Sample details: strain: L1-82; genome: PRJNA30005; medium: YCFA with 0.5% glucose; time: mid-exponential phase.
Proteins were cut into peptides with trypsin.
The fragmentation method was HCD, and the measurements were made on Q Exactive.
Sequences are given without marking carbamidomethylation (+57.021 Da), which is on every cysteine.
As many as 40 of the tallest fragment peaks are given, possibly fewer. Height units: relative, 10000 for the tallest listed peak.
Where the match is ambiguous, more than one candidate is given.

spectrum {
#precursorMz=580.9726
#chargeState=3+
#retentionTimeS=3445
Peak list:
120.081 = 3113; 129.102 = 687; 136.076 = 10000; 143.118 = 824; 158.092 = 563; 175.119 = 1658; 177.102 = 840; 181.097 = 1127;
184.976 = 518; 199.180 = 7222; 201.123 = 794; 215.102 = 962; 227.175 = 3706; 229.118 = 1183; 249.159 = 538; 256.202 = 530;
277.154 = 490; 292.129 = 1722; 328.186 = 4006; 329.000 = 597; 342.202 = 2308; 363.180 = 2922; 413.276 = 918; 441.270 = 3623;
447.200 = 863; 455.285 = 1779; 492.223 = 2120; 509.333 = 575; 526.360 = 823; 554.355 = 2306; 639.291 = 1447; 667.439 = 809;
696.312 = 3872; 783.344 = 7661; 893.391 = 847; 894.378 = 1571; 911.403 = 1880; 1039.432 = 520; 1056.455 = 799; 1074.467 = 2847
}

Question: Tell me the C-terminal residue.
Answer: The residue is arginine (R).

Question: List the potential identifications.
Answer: LIVDLIYQSGFEGMR
Confidence in the match: 99%

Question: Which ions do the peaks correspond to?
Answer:
136.076,immonium Y
783.344,y7
199.180,a2
328.186,IVD internal
696.312,y6
227.175,b2
441.270,b4
120.081,immonium F
363.180,y3
1074.467,y9
342.202,DLI internal
554.355,b5
492.223,y4
911.403,y8
292.129,YQ internal
175.119,y1
894.378,y8-NH3
639.291,y5
229.118,DL internal
215.102,VD internal
413.276,a4
447.200,y8-H2O++
893.391,y8-H2O
526.360,a5
667.439,b6
1056.455,y9-H2O
201.123,DL-CO internal
158.092,y1-NH3
249.159,IY-CO internal
277.154,IY internal